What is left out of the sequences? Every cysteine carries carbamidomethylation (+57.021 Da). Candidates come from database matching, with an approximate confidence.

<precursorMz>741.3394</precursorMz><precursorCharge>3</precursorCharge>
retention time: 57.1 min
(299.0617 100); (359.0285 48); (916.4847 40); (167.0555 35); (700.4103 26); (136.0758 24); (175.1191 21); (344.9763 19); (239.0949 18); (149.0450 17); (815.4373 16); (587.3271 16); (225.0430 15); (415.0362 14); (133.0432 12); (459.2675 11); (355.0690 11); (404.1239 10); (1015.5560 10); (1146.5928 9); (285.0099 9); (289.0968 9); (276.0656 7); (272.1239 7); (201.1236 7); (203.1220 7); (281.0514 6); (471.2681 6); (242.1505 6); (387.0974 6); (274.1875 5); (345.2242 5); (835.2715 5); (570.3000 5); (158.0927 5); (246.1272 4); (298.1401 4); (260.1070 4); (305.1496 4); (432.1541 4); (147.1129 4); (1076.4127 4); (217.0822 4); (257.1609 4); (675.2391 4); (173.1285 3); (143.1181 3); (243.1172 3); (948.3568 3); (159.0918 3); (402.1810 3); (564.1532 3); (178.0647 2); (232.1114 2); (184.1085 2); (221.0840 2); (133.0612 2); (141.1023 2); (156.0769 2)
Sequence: GDVCQDCIQMVTDIQNAVR (prob. 0.99)
Elemental formula: C88H148N28O33S3 | Theoretical neutral mass: 2220.9926 Da | Mass error: +1.7 ppm | Matched intensity: 35% | Source protein: Prosaposin (PSAP, F6YQM5) | Residues: 195-213 | Species: Equus caballus | Measured neutral mass: 2220.996 Da | Specificity: one end was not made by the enzyme | Order taken from the database: G1-V3, Q5-D6
Marked peaks: 175.1191 is y1, 274.1875 is y2, 345.2242 is y3, 459.2675 is y4, 587.3271 is y5, 700.4103 is y6, 815.4373 is y7, 916.4847 is y8, 1015.5560 is y9, 1146.5928 is y10, 272.1239 is b3, 432.1541 is b4, 675.2391 is b6, 835.2715 is b7, 948.3568 is b8, 1076.4127 is b9, 158.0927 is y1-NH3, 257.1609 is y2-NH3, 570.3000 is y5-NH3, 402.1810 is internal CIQ, 404.1239 is internal CQD, 564.1532 is internal CQDC, 133.0432 is imm(C(cam))

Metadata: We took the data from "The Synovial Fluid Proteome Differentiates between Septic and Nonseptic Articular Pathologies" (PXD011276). organism=Equus caballus. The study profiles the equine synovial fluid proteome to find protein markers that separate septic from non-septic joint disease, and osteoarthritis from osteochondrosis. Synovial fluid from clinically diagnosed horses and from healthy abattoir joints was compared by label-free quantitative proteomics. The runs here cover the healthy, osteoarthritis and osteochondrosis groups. Sample details: material: synovial fluid; health: healthy; collection: post mortem, abattoir; extract: ProteoMiner low-abundance protein enrichment, on-bead tryptic digest. Protease used: trypsin. Recorded on Q Exactive.